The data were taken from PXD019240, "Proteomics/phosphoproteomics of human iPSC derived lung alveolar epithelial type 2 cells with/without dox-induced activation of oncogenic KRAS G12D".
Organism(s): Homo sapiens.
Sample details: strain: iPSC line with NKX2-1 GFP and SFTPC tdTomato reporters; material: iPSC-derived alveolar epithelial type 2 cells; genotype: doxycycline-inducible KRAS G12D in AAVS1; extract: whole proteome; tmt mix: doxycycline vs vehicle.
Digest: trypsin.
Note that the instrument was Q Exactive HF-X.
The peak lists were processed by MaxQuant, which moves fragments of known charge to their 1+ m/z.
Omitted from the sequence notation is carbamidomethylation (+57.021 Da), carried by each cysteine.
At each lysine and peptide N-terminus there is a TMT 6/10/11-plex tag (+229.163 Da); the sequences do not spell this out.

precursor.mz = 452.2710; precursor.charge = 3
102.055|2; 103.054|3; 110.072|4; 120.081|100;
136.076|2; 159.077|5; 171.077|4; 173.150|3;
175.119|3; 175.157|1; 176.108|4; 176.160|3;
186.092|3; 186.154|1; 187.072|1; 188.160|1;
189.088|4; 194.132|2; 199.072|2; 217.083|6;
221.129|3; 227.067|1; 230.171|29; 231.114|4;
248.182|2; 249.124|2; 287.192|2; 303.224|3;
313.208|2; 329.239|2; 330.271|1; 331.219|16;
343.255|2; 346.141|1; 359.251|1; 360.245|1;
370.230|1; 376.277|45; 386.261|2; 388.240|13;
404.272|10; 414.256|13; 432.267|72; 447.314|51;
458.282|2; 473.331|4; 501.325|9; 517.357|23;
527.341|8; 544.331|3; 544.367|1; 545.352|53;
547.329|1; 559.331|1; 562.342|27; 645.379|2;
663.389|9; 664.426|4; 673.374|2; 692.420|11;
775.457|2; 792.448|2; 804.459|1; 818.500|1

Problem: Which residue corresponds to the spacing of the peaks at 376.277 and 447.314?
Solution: Gap 71.037: alanine (A), residue mass 71.037.

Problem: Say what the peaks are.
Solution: [(376.277, "y1+ +K"), (447.314, "y2+ +A"), (562.342, "y3+ +D"), (663.389, "y4+ +T"), (331.219, "b1+ +T"), (432.267, "b2+ +T"), (545.352, "b3+ +I"), (692.420, "b4+ +F"), (359.251, "y1-NH3+"), (544.331, "y3-H2O+"), (645.379, "y4-H2O+"), (792.448, "y5-H2O+"), (414.256, "b2-H2O+"), (527.341, "b3-H2O+"), (775.457, "b5-H2O+"), (303.224, "a1+"), (404.272, "a2+"), (517.357, "a3+"), (664.426, "a4+"), (159.077, "internal DA-CO"), (187.072, "internal DA"), (189.088, "internal TD-CO"), (199.072, "internal TD-H2O"), (217.083, "internal TD"), (221.129, "internal FT-CO"), (231.114, "internal FT-H2O"), (249.124, "internal FT"), (120.081, "immonium F"), (230.171, "whole tag")]

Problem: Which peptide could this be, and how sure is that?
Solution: TTIFTDAK [almost certain]

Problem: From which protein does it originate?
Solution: Elongin-B (ELOB, Q15370), residues 12 to 19.

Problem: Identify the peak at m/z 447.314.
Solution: The annotation at m/z 447.314 is y2+, which stands for the last 2 residues (AK), charge 1+.